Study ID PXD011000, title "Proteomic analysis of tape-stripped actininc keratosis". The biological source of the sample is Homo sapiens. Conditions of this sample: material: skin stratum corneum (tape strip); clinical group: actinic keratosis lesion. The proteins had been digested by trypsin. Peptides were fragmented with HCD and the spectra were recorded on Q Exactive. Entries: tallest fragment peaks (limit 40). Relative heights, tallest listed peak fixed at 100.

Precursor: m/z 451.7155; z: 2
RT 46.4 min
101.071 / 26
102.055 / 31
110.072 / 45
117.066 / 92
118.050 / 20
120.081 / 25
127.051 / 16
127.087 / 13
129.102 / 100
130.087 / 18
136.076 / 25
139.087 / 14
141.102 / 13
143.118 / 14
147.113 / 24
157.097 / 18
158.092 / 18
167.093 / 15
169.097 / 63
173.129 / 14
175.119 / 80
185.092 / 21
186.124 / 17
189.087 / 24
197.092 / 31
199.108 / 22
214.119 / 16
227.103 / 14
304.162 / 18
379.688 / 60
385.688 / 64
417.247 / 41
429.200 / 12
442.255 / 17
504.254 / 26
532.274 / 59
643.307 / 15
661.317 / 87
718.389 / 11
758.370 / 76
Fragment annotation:
102.055 E immonium
117.066 a1
158.092 y1-NH3
175.119 y1
199.108 int. PE-CO
214.119 a2
227.103 int. PE
304.162 y2
379.688 y6++
417.247 y3
532.274 y4
643.307 y5-H2O
661.317 y5
758.370 y6
Candidate: [+57.0215]-SPEDLER 90%
Mods: carbamidomethylation on the N-terminus | Mass error: +2.6 ppm | Share of listed intensity explained: 48% | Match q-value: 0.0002 | Neutral mass: 901.416 Da | Residues the ladder does not order: none